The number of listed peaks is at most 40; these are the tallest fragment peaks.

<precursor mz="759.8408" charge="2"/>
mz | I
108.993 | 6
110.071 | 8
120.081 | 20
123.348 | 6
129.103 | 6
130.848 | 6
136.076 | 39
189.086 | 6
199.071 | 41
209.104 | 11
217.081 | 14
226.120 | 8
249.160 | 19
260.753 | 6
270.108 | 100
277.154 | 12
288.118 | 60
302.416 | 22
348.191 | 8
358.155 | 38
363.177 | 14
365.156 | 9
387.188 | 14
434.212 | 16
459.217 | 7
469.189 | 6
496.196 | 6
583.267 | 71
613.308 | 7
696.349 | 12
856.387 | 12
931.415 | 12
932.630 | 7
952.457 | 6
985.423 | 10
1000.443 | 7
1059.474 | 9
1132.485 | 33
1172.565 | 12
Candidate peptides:
1. DTAVFEC(+57.02)LPQHAM (confidence 99%)
Modified residues: carbamidomethylation on C7; Formula: C65H99N17O21S2; Calculated monoisotopic mass: 1517.6643 Da; Error: +1.8 ppm; Matched intensity: 70%; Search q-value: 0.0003; From protein: Beta-2-glycoprotein 1 (APOH, P02749); Taxon: Homo sapiens; Neutral mass: 1517.667 Da; Termini: one end was not made by the enzyme; Residues whose order the peaks leave open: D1-T2, P9-Q10, H11-M13
Matched peaks: [(110.071, "imm H"), (120.081, "imm F"), (189.086, "a_2"), (199.071, "b_2-H2O"), (209.104, "internal-HA"), (217.081, "b_2"), (226.120, "internal-PQ"), (270.108, "b_3-H2O"), (288.118, "b_3"), (358.155, "y_3"), (363.177, "internal-PQH"), (387.188, "b_4"), (434.212, "internal-PQHA"), (469.189, "y_4-NH3"), (583.267, "y_5"), (696.349, "y_6"), (856.387, "y_7"), (985.423, "y_8"), (1132.485, "y_9")]

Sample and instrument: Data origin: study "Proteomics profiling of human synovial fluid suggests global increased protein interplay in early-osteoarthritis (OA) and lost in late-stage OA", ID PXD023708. Sample organism: Homo sapiens. Proteins were digested with trypsin. Fragmentation by HCD; spectra measured on Q Exactive HF-X.